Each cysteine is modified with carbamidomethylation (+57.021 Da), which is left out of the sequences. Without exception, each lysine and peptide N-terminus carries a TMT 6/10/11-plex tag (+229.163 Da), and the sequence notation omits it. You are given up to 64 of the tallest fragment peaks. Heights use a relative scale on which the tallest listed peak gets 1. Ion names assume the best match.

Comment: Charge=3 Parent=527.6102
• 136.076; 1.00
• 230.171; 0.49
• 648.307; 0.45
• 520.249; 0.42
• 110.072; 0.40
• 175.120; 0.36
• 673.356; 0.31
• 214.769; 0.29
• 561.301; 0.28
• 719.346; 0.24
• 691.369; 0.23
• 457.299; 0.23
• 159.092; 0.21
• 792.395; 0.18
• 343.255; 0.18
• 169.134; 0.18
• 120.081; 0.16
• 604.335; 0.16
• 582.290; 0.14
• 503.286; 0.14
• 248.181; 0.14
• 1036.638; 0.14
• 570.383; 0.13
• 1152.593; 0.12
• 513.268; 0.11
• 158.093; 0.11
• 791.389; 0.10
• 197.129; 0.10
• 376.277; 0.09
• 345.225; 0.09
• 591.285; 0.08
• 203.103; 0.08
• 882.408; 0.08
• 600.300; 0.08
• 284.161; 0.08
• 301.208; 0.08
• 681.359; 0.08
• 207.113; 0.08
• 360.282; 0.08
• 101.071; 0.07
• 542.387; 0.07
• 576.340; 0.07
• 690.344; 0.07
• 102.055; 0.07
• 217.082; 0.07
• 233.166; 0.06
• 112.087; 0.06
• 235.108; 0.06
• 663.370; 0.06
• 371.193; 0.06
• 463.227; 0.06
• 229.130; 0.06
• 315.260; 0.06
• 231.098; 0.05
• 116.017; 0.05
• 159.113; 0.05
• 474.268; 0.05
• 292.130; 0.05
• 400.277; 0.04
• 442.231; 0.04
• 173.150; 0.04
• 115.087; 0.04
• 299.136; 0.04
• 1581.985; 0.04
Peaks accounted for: 175.120 = y1 +R, 345.225 = y3 +VA, 474.268 = y4 +E, 561.301 = y5 +S, 690.344 = y6 +E, 791.389 = y7 +T, 343.255 = b1 +L, 503.286 = b2 +C, 604.335 = b3 +T, 691.369 = b4 +S, 158.093 = y1-NH3, 229.130 = y2-NH3, 673.356 = b4-H2O, 315.260 = a1, 576.340 = a3, 663.370 = a4, 102.055 = immonium E, 112.087 = immonium R-NH3, 230.171 = intact tag
Shortlist:
#1 LCTSVTESEVAR | 99%
Elemental formula: C62[13C]4H114N17[15N]O24S | Calculated mass: 1579.8079 Da | Measured neutral mass: 1579.809 Da | Residues the ladder does not order: V10-A11

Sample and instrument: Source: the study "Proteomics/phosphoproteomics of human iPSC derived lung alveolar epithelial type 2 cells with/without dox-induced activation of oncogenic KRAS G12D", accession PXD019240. The sample was prepared from Homo sapiens. Sample conditions: strain: iPSC line with NKX2-1 GFP and SFTPC tdTomato reporters; material: iPSC-derived alveolar epithelial type 2 cells; genotype: doxycycline-inducible KRAS G12D in AAVS1; extract: whole proteome; tmt mix: doxycycline vs vehicle. The protein sample was treated with trypsin for digestion. Instrument for these spectra: Q Exactive HF-X. Fragment peaks have been charge-reduced to 1+ wherever their charge could be determined.